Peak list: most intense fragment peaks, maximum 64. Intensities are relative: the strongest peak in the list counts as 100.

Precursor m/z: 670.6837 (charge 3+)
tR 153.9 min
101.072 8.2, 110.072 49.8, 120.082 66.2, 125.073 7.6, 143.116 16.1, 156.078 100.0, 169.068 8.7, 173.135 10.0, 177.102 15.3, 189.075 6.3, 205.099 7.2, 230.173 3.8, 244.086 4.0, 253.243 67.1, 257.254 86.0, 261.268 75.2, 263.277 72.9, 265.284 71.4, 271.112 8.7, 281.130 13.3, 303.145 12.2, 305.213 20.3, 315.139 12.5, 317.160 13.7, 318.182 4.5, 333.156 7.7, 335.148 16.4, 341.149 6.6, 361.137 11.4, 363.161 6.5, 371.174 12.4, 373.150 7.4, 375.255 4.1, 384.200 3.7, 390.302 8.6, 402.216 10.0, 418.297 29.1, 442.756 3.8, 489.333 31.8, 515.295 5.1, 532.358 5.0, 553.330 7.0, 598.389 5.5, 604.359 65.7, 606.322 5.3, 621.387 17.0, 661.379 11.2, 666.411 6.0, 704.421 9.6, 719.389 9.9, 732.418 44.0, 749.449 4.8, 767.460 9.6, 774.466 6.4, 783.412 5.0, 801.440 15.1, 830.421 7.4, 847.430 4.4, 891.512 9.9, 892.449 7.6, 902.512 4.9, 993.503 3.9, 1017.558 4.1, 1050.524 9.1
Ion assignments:
  156.08 y1 +H
  303.15 y2 +F
  402.22 y3 +V
  515.30 y4 +L
  719.39 y6 +GF
  847.43 y7 +Q
  1017.56 y9 +GL
  418.30 b1 +[+304.2071]-L
  489.33 b2 +A
  604.36 b3 +D
  732.42 b4 +Q
  892.45 b5 +C[+57.0215]
  993.50 b6 +T
  1050.52 b7 +G
  384.20 y3-H2O
  830.42 y7-NH3
  390.30 a1
  704.42 a4
  318.18 internal GFL
  333.16 internal QGF
  101.07 imm(Q)
  110.07 imm(H)
  120.08 imm(F)
  305.21 whole tag
ID: [+304.2071]-LADQC[+57.0215]TGLQGFLVFH (99%)
Precursor error: -3.6 ppm
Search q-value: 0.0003
Order not fixed by the main ion series: G10-F11

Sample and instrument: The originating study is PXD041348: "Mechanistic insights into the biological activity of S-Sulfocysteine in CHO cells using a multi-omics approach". The sample derives from Cricetulus griseus. The sample: run type: fraction series; strain: CHO-K1 GS; material: cells; extract: tryptic peptides, high pH reversed-phase fraction; fraction: fraction 3. The protease used was trypsin. Analysis was carried out on timsTOF Pro.